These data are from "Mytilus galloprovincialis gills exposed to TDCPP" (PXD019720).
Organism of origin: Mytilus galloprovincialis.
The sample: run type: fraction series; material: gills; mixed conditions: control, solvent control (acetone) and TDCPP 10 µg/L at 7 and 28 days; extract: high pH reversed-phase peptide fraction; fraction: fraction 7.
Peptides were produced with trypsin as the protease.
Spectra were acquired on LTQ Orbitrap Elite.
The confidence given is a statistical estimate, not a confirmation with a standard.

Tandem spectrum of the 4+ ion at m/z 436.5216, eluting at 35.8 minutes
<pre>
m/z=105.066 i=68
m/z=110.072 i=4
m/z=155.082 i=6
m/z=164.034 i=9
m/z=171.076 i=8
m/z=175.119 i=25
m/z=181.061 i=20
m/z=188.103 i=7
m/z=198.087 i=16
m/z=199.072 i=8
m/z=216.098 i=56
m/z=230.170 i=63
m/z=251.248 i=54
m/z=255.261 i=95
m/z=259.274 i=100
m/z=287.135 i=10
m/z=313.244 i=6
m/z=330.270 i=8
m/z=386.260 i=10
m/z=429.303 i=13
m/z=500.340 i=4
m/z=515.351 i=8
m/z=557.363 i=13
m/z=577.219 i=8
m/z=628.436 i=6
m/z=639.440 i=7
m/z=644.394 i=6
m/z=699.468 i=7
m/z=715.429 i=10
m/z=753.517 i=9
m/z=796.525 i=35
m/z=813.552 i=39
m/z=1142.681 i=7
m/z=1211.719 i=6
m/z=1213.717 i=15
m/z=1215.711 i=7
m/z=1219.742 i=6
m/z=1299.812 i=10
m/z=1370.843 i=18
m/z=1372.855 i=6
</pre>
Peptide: SQASGAAK[+229.1629]PAIK[+229.1629]R
Conf.: probable, 90%
Mods: a TMT 6/10/11-plex tag on K8 and a TMT 6/10/11-plex tag on K12; Error: +0.3 ppm; Stretches of unproven order: S1-Q2, S4-K8, P9-K12
Assignments: 175.119 y1 | 188.103 a2 | 198.087 b2-H2O | 199.072 b2-NH3 | 216.098 b2 | 230.170 cleaved tag | 287.135 b3 | 500.340 int AAK[+229.1629] | 515.351 y2-NH3 | 557.363 int GAAK[+229.1629] | 628.436 y3-NH3 | 639.440 int K[+229.1629]PAI | 699.468 y4-NH3 | 796.525 y5-NH3 | 813.552 y5